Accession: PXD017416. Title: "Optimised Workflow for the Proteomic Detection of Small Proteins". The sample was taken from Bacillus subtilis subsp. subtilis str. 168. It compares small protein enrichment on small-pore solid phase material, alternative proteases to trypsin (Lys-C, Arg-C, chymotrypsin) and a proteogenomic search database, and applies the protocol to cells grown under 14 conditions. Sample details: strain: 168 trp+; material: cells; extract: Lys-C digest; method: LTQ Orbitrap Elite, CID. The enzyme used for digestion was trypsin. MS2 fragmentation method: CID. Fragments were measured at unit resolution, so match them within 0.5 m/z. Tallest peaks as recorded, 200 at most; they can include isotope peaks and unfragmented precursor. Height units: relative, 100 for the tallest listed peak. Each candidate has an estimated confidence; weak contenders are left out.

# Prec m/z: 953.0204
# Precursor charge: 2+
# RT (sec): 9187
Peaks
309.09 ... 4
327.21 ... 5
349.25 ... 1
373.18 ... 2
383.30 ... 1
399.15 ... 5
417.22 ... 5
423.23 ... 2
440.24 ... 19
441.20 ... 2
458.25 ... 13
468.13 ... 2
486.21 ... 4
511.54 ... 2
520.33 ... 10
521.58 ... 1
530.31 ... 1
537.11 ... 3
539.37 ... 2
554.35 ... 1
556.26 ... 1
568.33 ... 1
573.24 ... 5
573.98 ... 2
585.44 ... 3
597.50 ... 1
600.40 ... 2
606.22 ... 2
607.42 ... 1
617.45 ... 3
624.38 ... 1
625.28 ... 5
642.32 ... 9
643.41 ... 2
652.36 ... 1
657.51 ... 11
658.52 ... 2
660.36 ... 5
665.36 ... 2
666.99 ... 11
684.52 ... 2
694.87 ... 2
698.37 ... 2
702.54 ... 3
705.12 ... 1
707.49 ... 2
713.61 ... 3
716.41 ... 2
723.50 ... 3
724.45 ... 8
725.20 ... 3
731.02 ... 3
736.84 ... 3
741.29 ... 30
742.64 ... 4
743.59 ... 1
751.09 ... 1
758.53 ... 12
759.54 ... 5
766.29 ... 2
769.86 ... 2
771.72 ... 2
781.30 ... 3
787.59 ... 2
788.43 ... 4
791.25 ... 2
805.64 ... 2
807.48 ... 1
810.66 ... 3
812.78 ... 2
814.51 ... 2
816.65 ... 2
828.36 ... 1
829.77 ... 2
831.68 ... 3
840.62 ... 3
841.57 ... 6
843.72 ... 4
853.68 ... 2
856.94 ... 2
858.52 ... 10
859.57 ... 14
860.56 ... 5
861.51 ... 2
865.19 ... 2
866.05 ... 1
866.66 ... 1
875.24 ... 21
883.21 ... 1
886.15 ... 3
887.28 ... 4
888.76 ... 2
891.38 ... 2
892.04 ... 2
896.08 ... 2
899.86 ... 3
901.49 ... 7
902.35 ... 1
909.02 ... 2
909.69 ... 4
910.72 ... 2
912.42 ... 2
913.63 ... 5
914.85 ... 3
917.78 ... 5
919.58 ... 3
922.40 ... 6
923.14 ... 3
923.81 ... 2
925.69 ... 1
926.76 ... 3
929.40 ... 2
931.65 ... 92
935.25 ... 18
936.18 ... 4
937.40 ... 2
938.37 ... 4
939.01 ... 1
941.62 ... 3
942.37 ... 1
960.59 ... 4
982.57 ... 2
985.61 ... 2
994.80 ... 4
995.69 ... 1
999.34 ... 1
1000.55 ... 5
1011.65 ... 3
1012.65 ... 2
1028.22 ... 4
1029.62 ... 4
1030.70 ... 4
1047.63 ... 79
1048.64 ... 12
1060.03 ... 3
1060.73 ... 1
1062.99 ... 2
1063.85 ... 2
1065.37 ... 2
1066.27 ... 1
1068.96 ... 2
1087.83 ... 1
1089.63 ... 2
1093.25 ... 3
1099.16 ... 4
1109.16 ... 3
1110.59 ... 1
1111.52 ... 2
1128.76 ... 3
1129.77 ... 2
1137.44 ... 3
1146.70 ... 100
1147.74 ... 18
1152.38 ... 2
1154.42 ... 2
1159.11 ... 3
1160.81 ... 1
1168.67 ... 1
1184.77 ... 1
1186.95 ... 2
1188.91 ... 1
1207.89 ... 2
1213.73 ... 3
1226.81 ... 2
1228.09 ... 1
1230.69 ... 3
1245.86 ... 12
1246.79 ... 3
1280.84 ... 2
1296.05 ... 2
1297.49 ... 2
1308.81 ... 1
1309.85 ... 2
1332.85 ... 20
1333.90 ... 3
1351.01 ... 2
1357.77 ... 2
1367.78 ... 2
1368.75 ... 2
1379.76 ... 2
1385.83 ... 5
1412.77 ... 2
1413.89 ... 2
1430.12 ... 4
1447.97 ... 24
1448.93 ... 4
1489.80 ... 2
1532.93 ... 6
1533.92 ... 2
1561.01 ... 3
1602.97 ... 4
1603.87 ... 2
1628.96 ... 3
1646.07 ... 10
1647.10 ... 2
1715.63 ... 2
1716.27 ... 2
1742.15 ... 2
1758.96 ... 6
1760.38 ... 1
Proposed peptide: [Carbamyl]-LSTLDSVVSTTTHFILK
Estimated confidence: 90%
Chemical formula: C85H141N21O28
Backbone bonds with an ion: 15 of 16
Protein match: Uncharacterized HTH-type transcriptional regulator YugG (yugG, O05236)
Taxon: Bacillus subtilis
Peaks accounted for: 327.21 [b3-H2O+], 440.24 [b4-H2O+], 441.20 [b4-H2O+ M+1], 458.25 [b4+], 520.33 [y4+], 642.32 [b6-H2O+], 643.41 [b6-H2O+ M+1], 657.51 [y5+], 658.52 [y5+ M+1], 660.36 [b6+], 666.99 [y12++], 724.45 [y13++], 758.53 [y6+], 841.57 [y7-H2O+], 858.52 [b8+], 859.57 [y7+], 860.56 [y7+ M+1], 875.24 [y16++], 960.59 [y8+], 1047.63 [y9+], 1048.64 [y9+ M+1], 1128.76 [y10-H2O+], 1129.77 [y10-H2O+ M+1], 1146.70 [y10+], 1230.69 [b12-H2O+], 1245.86 [y11+], 1246.79 [y11+ M+1], 1332.85 [y12+], 1333.90 [y12+ M+1], 1367.78 [b13-H2O+], 1368.75 [b13-H2O+ M+1], 1385.83 [b13+], 1447.97 [y13+], 1448.93 [y13+ M+1], 1532.93 [b14+], 1533.92 [b14+ M+1], 1561.01 [y14+], 1646.07 [b15+], 1647.10 [b15+ M+1], 1758.96 [b16+]